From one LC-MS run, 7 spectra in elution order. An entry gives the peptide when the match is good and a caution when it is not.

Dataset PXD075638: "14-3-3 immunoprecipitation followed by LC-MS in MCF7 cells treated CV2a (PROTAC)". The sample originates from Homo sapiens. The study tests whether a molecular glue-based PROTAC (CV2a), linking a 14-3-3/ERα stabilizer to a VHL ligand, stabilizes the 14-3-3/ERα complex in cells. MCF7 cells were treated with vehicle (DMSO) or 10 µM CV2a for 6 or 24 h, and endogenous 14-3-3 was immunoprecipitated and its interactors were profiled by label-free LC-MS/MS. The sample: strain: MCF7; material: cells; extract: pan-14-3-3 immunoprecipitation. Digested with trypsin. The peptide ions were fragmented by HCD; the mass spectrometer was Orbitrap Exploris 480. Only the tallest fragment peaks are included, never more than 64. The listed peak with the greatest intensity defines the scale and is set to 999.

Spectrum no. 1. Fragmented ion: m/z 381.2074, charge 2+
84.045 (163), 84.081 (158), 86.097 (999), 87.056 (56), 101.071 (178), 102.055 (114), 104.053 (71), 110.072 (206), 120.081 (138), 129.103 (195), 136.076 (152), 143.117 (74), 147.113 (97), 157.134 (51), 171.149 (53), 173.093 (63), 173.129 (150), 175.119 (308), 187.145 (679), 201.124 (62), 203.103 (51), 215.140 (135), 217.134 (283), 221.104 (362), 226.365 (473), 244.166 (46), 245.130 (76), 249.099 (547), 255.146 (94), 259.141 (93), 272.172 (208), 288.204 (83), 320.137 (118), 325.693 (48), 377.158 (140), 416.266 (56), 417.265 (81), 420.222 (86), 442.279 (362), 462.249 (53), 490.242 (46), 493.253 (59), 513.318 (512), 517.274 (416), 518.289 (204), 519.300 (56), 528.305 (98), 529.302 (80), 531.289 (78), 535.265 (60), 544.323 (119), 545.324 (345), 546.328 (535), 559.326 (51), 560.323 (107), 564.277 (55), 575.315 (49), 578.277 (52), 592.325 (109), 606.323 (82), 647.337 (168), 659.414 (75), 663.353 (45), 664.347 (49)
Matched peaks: 84.045: a1, 86.097: immonium L/I, 101.071: immonium Q, 110.072: immonium H, 175.119: y1, 221.104: a2, 249.099: b2, 255.146: y2-17, 272.172: y2, 320.137: b3, 325.693: y6^2+, 377.158: b4, 442.279: y4, 462.249: a5, 490.242: b5, 513.318: y5
ID: [Gln->pyro-Glu]-QHAGLPR (confidence 99%)

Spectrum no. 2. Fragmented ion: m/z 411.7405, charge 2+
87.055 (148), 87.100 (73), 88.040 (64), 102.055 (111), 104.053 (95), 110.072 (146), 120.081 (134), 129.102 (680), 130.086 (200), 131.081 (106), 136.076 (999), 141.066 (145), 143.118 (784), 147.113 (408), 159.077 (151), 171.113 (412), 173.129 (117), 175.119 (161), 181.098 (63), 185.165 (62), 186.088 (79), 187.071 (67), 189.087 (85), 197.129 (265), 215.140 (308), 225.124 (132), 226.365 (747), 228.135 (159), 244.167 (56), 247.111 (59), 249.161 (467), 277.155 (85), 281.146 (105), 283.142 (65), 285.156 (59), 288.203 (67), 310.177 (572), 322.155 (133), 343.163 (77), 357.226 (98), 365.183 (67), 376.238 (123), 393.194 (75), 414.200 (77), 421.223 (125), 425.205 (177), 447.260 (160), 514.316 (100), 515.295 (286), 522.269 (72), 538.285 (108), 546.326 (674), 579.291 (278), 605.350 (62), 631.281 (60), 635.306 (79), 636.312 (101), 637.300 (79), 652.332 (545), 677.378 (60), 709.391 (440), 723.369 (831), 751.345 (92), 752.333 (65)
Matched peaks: 87.055: immonium N, 129.102: y1-18, 130.086: y1-17, 136.076: immonium Y, 147.113: y1, 249.161: a2, 277.155: b2, 447.260: y4, 546.326: y5, 709.391: y6
ID: LYVNSVK (confidence 95%)

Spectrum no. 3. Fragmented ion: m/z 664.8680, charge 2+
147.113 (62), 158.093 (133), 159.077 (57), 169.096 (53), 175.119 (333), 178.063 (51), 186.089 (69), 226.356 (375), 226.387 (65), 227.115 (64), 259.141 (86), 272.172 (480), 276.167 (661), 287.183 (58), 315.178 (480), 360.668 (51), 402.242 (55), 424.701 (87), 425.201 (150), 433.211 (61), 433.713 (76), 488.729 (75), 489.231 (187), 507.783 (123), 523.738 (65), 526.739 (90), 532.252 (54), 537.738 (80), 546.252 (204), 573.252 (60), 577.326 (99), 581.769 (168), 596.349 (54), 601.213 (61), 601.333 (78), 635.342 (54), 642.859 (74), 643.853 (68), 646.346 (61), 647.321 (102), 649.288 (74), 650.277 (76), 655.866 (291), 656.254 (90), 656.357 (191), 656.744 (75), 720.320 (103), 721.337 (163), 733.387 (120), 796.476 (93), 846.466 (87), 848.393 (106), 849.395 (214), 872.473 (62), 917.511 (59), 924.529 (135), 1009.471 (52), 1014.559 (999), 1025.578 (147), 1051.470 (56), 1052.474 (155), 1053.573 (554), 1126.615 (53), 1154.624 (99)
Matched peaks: 158.093: y1-17, 159.077: b2, 169.096: int(PA), 175.119: y1, 259.141: y2-17, 276.167: y2, 287.183: a3, 315.178: b3, 507.783: y9^2+, 577.326: y10-17^2+, 596.349: b6, 646.346: y5, 655.866: parent-18^2+, 656.357: parent-17^2+, 733.387: y6, 796.476: b8, 846.466: y7, 917.511: y8, 924.529: b9, 1014.559: y9, 1025.578: a10, 1053.573: b10, 1154.624: b11
ID: ASRPALSLQETR (confidence 99%)

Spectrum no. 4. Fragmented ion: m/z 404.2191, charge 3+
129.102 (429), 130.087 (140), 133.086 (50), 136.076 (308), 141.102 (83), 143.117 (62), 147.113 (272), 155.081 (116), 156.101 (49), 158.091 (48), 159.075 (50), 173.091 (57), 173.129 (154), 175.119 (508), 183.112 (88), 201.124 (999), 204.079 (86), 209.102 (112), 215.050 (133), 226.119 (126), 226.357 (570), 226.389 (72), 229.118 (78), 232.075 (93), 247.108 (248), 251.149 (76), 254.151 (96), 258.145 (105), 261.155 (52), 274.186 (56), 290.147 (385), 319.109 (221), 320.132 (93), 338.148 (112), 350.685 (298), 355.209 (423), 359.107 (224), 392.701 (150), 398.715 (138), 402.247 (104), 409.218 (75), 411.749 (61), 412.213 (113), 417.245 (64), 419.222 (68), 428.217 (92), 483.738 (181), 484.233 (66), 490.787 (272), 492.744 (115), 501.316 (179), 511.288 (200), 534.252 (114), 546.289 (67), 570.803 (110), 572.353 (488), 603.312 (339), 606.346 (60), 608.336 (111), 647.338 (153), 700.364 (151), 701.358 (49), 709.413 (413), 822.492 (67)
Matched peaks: 158.091: y1-17, 175.119: y1, 258.145: b2, 350.685: y6^2+, 417.245: y3, 511.288: b5, 546.289: y4, 603.312: y5, 608.336: b6, 700.364: y6
ID: KEPGVPGELER (confidence 99%)
Another precursor seems to contribute: AC[Carbamidomethyl]SAIHAVNLR (3+, m/z 404.55): 232.075: b2, 319.109: b3, 402.247: y3, 501.316: y4, 572.353: y5, 709.413: y6, 822.492: y7

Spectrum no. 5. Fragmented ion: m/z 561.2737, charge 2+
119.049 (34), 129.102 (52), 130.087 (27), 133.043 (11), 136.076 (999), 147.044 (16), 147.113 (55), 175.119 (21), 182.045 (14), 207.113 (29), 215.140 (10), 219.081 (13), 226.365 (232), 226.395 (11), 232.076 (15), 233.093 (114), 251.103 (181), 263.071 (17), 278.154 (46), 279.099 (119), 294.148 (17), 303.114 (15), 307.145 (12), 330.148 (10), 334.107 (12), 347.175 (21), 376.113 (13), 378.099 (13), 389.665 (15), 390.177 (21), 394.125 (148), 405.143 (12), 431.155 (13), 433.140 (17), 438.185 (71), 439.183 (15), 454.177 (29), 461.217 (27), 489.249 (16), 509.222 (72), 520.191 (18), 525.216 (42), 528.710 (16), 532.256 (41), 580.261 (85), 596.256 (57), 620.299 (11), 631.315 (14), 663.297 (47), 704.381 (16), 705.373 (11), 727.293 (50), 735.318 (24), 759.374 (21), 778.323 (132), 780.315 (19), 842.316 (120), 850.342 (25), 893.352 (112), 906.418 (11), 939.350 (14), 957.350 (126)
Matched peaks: 129.102: y1-18, 130.087: y1-17, 133.043: immonium C(cam), 147.113: y1, 307.145: y2, 704.381: y6
ID: MGTQLNVAC[Carbamidomethyl]K (confidence 90%)
Another precursor seems to contribute: YDDM[Oxidation]AAC[Carbamidomethyl]MK (2+, m/z 560.71): 278.154: y2, 279.099: b2, 394.125: b3, 438.185: y3, 509.222: y4, 580.261: y5, 727.293: y6, 842.316: y7, 957.350: y8

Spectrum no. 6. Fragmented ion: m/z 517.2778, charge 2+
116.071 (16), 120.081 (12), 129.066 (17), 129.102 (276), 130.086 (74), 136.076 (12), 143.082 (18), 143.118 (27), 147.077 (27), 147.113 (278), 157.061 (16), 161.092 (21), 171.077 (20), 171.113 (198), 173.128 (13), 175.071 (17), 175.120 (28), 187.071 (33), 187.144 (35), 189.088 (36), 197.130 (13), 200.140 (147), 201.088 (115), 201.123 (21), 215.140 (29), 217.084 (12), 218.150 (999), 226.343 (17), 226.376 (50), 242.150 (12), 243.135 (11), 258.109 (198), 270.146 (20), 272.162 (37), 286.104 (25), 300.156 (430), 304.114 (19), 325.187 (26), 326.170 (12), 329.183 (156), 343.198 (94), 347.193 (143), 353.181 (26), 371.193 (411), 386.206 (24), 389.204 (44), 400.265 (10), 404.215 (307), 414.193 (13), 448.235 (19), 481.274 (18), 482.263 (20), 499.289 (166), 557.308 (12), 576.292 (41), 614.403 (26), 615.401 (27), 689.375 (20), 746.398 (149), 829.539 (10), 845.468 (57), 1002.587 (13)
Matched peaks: 161.092: a2, 171.077: b2-18, 175.120: y1, 189.088: b2, 270.146: b3-18, 448.235: y3, 576.292: y4, 689.375: y5, 746.398: y6, 845.468: y7
ID: STVGLQC[Carbamidomethyl]LR (confidence 90%)

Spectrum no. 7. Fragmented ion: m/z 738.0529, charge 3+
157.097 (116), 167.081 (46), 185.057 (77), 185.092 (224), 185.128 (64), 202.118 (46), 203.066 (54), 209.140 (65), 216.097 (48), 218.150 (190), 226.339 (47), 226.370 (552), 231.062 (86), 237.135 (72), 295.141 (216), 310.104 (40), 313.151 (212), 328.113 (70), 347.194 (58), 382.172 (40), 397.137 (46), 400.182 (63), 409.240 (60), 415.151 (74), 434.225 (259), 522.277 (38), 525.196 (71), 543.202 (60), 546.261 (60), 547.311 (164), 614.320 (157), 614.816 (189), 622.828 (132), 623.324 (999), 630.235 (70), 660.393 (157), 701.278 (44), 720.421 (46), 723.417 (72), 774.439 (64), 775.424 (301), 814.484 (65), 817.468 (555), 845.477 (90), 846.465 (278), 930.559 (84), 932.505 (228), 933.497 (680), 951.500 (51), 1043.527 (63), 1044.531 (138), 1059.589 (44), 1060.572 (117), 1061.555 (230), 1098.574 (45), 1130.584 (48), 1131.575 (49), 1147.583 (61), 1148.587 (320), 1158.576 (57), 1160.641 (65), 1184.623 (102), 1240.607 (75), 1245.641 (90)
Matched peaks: 814.484: y7, 1184.623: y11, 1240.607: b11
ID: VSQDLEVEKPDASPTSLQLR (confidence 60%); something unlisted (confidence 40%)